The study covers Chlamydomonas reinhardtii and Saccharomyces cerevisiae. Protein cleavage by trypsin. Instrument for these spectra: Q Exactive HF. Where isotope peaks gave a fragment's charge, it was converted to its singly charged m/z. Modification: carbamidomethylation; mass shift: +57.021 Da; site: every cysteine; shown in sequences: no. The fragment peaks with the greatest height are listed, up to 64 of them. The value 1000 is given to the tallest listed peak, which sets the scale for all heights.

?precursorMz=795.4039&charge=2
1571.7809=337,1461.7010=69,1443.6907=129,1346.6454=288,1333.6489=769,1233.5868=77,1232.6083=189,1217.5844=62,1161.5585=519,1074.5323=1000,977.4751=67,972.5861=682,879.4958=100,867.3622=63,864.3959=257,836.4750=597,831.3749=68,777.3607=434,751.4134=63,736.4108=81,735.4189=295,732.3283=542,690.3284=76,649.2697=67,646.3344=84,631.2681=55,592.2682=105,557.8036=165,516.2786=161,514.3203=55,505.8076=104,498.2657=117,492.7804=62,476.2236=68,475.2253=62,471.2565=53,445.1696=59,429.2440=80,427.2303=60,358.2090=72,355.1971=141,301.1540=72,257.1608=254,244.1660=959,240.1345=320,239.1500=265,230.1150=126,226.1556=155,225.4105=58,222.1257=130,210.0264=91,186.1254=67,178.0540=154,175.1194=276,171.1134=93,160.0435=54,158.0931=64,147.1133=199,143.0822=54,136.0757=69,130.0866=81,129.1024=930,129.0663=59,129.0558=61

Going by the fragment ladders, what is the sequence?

The precursor appears at m/z 795.4039 with charge 2+; its neutral mass is 1588.793 Da.

For the y series, read from the C-terminus and start from water plus a proton (19.018):
y1 147.1133: +128.0955 = K
y2 244.1660: +97.0527 = P
y ion 690.3284: +446.1624 = a stretch that the mass alone does not identify
y ion 777.3607: +87.0323 = S
y ion 864.3959: +87.0352 = S
y ion 977.4751: +113.0792 = L/I
y ion 1074.5323: +97.0572 = P
y ion 1161.5585: +87.0262 = S
y ion 1232.6083: +71.0498 = A
y ion 1333.6489: +101.0406 = T
y ion 1461.7010: +128.0521 = Q
Interval from the last y ion to the full peptide (MH+): 128.10 = K

b series | from N-terminus | start H+ (1.007):
b2 257.1608: +256.1535 = a gap (could be K + Q, in either order)
b3 358.2090: +101.0482 = T
b4 429.2440: +71.0350 = A
b5 516.2786: +87.0346 = S
b ion 1217.5844: +701.3058 = a stretch that the mass alone does not identify
b ion 1346.6454: +129.0610 = E
b ion 1443.6907: +97.0453 = P
From the final b ion to the whole peptide (MH+ minus water): 128.10 = K

Given the precursor mass, the b ion at 1217.5844 and the y ion at 690.3284 break bonds that are 317.10 apart: a gap (could be M + W, in either order)

Result: KQTASPLSS(317.10 Da)EPK, incomplete where a mass is shown. L = Leu or Ile.

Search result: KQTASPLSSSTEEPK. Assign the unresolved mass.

317.10 = STE (calculated 317.122)
The peptide's calculated mass is 1588.794 Da.

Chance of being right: 0.99
Ion assignments: y1-H2O+ (129.1024), y1-NH3+ (130.0866), y1+ (147.1133), y2-H2O+ (226.1556), int. QT (230.1150), b2-H2O+ (239.1500), b2-NH3+ (240.1345), y2+ (244.1660), b2+ (257.1608), y3-H2O+ (355.1971), b3+ (358.2090), b4+ (429.2440), b5-H2O+ (498.2657), b5+ (516.2786), y6+ (690.3284), y7+ (777.3607), y8+ (864.3959), y9+ (977.4751), y10+ (1074.5323), y11+ (1161.5585), b12+ (1217.5844), y12+ (1232.6083), y13+ (1333.6489), b13+ (1346.6454), b14+ (1443.6907), y14+ (1461.7010)